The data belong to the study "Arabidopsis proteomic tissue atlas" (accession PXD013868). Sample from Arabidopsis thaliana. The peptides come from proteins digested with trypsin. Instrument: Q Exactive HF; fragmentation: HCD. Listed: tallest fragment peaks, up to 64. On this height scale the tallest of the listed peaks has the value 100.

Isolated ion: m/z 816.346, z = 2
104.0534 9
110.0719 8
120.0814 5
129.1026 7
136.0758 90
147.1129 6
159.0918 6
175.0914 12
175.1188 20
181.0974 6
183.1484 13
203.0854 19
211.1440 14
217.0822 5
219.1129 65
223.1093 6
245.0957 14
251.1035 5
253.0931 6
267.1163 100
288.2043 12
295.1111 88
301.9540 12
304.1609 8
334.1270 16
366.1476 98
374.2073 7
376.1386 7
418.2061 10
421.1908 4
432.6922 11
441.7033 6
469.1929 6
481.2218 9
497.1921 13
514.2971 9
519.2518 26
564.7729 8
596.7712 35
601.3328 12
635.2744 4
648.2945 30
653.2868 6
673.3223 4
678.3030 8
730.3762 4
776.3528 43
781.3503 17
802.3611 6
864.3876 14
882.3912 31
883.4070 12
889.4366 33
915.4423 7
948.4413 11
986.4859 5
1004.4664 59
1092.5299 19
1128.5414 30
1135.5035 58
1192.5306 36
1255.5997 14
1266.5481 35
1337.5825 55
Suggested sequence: YMAMMDLQETNER (0.99)
Mods: none; Elemental formula: C66H106N18O24S3; Bond coverage: 11 of 12; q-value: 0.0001
What each peak is: 104.0534 [immonium M], 136.0758 [immonium Y], 175.0914 [int(MA-28)], 175.1188 [y1], 203.0854 [int(MA)], 267.1163 [a2], 295.1111 [b2], 304.1609 [y2], 334.1270 [int(MAM)], 366.1476 [b3], 418.2061 [y3], 469.1929 [a4], 497.1921 [b4], 519.2518 [y4], 648.2945 [y5], 776.3528 [y6], 889.4366 [y7], 1004.4664 [y8], 1135.5035 [y9], 1266.5481 [y10], 1337.5825 [y11]